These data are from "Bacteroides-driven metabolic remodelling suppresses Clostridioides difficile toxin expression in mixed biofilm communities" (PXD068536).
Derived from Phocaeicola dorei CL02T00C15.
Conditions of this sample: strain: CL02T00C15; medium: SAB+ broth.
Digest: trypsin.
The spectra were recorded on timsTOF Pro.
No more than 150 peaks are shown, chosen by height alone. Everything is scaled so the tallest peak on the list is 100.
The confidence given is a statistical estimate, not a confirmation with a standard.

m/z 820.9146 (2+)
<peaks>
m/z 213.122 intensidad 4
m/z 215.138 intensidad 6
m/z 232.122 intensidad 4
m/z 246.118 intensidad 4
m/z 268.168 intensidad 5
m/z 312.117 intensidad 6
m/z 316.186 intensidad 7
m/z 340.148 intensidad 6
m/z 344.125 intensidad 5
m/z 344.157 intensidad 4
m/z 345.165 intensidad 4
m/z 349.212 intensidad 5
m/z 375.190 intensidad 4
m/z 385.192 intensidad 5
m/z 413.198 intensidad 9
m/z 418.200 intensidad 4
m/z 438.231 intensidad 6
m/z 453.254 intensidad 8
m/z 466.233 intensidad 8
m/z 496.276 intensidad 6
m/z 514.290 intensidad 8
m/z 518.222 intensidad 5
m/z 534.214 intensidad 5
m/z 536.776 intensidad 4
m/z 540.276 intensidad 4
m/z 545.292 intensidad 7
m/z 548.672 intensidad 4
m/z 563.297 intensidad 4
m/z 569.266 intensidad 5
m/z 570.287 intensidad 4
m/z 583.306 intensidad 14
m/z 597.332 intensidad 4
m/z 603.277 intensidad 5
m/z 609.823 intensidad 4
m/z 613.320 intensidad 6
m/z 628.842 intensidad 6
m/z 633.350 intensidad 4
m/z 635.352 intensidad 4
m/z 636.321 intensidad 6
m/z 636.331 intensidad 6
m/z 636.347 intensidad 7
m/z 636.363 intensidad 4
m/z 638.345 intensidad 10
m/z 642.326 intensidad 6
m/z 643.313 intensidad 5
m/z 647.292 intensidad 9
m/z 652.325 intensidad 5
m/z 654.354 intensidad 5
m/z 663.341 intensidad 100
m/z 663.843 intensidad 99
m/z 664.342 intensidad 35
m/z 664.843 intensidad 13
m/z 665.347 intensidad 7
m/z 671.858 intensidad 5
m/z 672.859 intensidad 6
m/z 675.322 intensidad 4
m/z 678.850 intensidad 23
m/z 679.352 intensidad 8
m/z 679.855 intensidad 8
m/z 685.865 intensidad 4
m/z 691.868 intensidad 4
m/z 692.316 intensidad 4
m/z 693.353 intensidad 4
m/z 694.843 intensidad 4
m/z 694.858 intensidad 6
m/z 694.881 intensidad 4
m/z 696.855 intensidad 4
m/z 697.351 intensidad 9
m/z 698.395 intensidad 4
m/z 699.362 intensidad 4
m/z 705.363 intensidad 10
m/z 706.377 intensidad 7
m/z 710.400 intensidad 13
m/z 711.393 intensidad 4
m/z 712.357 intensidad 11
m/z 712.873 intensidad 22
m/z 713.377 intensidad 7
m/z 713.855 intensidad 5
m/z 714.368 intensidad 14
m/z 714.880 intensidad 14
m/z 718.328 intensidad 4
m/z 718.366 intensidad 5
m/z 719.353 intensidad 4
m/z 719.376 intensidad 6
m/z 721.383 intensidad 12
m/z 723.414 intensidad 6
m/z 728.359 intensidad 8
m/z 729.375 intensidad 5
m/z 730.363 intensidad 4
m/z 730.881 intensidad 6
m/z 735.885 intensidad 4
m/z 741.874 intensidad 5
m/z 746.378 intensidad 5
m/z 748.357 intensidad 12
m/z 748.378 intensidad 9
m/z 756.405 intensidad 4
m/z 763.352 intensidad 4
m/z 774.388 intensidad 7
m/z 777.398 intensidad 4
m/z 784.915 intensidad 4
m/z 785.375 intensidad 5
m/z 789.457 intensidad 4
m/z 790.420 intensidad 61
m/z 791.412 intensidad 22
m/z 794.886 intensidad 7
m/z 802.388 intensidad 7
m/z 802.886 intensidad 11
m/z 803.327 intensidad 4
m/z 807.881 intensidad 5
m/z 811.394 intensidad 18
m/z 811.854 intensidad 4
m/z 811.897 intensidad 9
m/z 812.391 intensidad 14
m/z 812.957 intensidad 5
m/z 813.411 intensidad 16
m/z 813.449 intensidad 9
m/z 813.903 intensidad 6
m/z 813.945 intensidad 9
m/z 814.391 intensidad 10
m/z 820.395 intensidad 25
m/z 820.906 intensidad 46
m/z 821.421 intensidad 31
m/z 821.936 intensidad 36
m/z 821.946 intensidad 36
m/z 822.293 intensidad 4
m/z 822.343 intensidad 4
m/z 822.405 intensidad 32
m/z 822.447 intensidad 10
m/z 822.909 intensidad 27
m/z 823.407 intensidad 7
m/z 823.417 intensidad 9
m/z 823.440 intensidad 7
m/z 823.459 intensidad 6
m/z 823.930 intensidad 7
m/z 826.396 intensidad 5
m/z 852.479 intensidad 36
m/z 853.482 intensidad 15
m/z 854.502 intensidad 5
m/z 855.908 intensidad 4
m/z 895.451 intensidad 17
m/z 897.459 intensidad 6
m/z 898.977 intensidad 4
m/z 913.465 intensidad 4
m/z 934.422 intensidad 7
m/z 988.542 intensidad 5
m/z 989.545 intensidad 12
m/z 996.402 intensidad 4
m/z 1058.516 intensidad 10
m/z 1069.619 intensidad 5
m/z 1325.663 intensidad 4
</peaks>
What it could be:
#1 TDVPGLYGDVQFTTK (0.99)
Modified residues: none
Elemental formula: C74H113N17O25
Calculated mass: 1639.8094 Da
Precursor error: +3.2 ppm
Intensity explained: 28%
Precursor neutral mass: 1639.815 Da
Stretches of unproven order: T1-D2, G5-L6, G8-D9, V10-Q11, T13-K15
Ions assigned:
268.168 → internal PGL
349.212 → y3
413.198 → b4
496.276 → y4
583.306 → b6
603.277 → internal PGLYGD
663.341 → y12 2+
663.843 → y12 2+ isotope
664.342 → y12 2+ 2nd isotope
664.843 → y12 2+ 3rd isotope
706.377 → y6-NH3
712.873 → y13 2+
713.377 → y13 2+ isotope
723.414 → y6
728.359 → b7-H2O
746.378 → b7
785.375 → b8-H2O
820.906 → precursor 2+
895.451 → y8
1058.516 → y9
1325.663 → y12